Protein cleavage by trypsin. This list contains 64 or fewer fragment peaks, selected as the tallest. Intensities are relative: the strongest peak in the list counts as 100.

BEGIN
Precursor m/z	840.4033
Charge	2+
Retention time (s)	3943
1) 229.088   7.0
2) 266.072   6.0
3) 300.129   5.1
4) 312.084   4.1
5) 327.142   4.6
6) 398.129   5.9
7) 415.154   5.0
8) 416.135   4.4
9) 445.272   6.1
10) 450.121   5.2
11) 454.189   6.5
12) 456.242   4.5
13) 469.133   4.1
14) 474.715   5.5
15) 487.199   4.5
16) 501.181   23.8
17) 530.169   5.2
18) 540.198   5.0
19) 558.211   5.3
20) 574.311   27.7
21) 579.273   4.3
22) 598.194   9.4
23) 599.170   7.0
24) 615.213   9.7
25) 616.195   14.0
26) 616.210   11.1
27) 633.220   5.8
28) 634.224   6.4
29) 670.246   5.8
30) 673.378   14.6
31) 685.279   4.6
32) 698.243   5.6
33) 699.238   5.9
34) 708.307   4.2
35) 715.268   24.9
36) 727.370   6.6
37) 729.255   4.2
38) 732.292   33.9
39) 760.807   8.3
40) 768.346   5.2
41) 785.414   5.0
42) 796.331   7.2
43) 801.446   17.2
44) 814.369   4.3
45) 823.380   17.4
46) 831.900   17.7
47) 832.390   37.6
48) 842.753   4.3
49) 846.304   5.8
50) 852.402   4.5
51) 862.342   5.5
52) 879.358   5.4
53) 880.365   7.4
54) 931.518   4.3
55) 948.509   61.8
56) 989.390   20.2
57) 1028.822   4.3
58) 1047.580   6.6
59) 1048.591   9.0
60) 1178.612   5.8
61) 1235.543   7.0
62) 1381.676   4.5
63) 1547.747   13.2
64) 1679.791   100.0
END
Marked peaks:
445.272 → y4
574.311 → y5
673.378 → y6
801.446 → y7
948.509 → y8
1047.580 → y9
1178.612 → y10
229.088 → b2
300.129 → b3
415.154 → b4
633.220 → b6
732.292 → b7
879.358 → b8
1235.543 → b11
1547.747 → y14-H2O
398.129 → b4-NH3
615.213 → b6-H2O
616.210 → b6-NH3
715.268 → b7-NH3
862.342 → b8-NH3
989.390 → b9-H2O
831.900 → precursor-NH3^2
1679.791 → precursor
Suggested sequence: NNADSMVFQVENALK
Certainty: 99%
Monoisotopic mass: 1678.7985 Da | Error: -3.8 ppm | Bond coverage: 10 of 14 | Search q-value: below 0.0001 | Observed mass: 1678.792 Da | Residues whose order the peaks leave open: N12-K15